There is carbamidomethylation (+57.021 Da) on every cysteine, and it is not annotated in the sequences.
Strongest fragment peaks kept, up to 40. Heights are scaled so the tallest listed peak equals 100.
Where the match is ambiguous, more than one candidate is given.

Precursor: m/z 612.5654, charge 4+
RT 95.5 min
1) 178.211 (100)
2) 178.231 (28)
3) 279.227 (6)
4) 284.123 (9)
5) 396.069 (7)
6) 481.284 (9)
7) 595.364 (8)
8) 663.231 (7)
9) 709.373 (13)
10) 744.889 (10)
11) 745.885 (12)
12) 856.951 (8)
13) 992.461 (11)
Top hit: TSPDAFVQLALQLAHYK(+114.04)DMGK
Match confidence: toss-up
Fragment matches: {"y7": 992.461, "y11^2": 709.373, "y12^2": 744.889, "y14-17^2": 856.951}

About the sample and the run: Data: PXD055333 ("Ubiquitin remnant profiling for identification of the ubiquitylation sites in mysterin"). Source species: Homo sapiens. The sample: strain: HEK293T; material: cells; genotype: mysterin RING finger mutant (H4014N) overexpression; extract: K-ε-GG ubiquitin remnant peptide enrichment. Digest: trypsin. Tandem mass spectra were obtained on Orbitrap Fusion Lumos by means of HCD fragmentation.